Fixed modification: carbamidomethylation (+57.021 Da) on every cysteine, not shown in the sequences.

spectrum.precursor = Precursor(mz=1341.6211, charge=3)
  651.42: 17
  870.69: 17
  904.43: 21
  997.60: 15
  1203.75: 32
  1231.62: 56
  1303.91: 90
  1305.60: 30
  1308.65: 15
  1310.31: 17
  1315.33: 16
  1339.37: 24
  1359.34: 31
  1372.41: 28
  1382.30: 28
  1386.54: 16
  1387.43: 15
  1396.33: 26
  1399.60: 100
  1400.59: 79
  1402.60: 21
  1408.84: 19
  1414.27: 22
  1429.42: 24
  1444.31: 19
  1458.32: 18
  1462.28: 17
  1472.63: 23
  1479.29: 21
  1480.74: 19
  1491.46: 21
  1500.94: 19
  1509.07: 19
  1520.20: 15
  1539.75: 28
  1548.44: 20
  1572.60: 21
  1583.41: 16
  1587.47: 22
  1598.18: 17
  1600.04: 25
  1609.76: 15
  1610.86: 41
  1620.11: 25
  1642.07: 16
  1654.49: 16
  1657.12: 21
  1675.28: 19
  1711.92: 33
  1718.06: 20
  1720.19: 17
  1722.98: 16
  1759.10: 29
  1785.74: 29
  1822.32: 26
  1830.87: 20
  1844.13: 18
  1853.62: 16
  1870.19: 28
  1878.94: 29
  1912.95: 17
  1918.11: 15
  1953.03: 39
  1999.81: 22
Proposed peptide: LHDNQNGW(+31.99)SGDSAPVELILSDETLPAPEFSPEPESGR (30%) or something else (70%)
Observed mass: 4021.841 Da
Identified fragments: 870.69 [b16^2], 997.60 [b8], 1231.62 [y11], 1303.91 [b24-H2O^2 or y36^3], 1305.60 [y24^2], 1399.60 [y13], 1400.59 [y13+i], 1500.94 [b28-H2O^2], 1583.41 [b29^2], 1610.86 [b15], 1675.28 [b31^2], 1844.13 [b34-H2O^2]

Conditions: Sample species: Homo sapiens. Experimental condition: material: blood plasma, immunodepleted of 14 abundant proteins. The protease here was trypsin. Measured on LTQ Orbitrap Elite (CID). Fragments were measured at unit resolution, so match them within 0.5 m/z.